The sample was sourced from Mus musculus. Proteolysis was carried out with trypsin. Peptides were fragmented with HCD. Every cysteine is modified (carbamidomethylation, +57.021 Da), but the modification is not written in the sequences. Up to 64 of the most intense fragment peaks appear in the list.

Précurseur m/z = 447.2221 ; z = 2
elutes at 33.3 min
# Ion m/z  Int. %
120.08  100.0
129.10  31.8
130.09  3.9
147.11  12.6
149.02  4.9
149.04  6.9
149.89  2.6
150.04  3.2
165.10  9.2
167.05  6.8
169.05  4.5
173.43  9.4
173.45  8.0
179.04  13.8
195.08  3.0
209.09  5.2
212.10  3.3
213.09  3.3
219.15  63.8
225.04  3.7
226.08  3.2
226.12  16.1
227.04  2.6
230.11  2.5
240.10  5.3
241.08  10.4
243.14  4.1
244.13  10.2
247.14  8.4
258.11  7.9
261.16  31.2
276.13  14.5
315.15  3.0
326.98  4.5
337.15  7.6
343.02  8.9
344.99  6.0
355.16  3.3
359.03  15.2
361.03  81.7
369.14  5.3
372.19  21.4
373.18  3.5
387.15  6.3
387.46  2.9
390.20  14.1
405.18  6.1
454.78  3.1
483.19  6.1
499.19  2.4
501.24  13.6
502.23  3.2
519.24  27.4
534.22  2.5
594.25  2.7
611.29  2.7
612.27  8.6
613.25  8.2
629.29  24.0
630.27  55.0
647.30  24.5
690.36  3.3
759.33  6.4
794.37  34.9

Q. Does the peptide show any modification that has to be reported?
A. The answer is no.

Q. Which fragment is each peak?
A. y1 at 147.11 | y2 at 261.16 | y3 at 390.20 | y4 at 519.24 | y5 at 647.30 | y6 at 794.37 | b2 at 247.14 | y1-18 at 129.10 | y1-17 at 130.09 | y2-18 at 243.14 | y2-17 at 244.13 | y3-18 at 372.19 | y5-18 at 629.29 | y5-17 at 630.27 | y5-18^2 at 315.15 | a2 at 219.15 | internal QE-28 at 230.11 | internal QE-18 at 240.10 | internal QE at 258.11 | internal FQ at 276.13 | internal QEE-18 at 369.14 | internal QEE at 387.15 | internal FQE at 405.18 | internal FQEE at 534.22 | immonium F at 120.08

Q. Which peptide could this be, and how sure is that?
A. VFQEENK [secure, 99%]

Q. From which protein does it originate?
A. Protein chibby homolog 2 (Cby2, Q32MG2), residues 389 to 395.

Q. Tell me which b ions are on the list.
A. b2.

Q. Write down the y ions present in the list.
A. y1, y2, y3, y4, y5 and y6.

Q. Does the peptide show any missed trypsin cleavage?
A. Count: 0.